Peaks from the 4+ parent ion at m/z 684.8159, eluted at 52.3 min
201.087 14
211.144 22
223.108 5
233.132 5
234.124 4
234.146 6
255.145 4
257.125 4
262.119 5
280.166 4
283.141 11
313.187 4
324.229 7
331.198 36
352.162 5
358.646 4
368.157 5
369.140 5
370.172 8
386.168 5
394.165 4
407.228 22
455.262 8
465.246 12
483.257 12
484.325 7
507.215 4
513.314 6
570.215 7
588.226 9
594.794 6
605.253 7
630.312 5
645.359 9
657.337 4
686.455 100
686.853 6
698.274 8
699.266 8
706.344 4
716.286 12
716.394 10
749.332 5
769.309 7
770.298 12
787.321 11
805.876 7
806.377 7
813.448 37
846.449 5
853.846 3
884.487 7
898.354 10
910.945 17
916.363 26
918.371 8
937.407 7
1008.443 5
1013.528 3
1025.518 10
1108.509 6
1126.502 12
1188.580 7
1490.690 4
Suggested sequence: QGAESDQAEPIIC[Carbamidomethyl]SSGAEAPANSLPSK with a sodium ion in place of a proton (+21.982 Da) (unlocalised)
Confidence: probable, 90%
Organism: Homo sapiens | Measured neutral mass: 2735.234 Da
Assigned peaks: 201.087 [internal AE], 211.144 [internal PI], 234.146 [y2], 257.125 [b3], 283.141 [internal PAN], 313.187 [y3-H2O], 324.229 [internal PII], 331.198 [y3], 368.157 [b4-H2O], 369.140 [b4-NH3], 370.172 [internal PANS], 386.168 [b4], 407.228 [y8²⁺], 483.257 [internal PANSL], 570.215 [b6-H2O], 588.226 [b6], 645.359 [y6], 698.274 [b7-H2O], 699.266 [b7-NH3], 716.286 [b7], 716.394 [y7], 749.332 [y15²⁺], 769.309 [b8-H2O], 770.298 [b8-NH3], 787.321 [b8], 805.876 [y16²⁺], 806.377 [y16²⁺ isotope], 813.448 [y8], 884.487 [y9], 898.354 [b9-H2O], 910.945 [y18²⁺], 916.363 [b9], 1126.502 [b11]

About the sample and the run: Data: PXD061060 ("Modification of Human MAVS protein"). Material from Homo sapiens was analysed. Recorded for this sample: strain: HEK293; material: immunoprecipitated MAVS protein gel band; genotype: MAVS overexpression (plasmid transfection); time: 24 h after transfection; extract: MAVS immunoprecipitation, in-gel trypsin digest. The digestion used trypsin. Fragmentation: HCD; instrument: Orbitrap Exploris 480.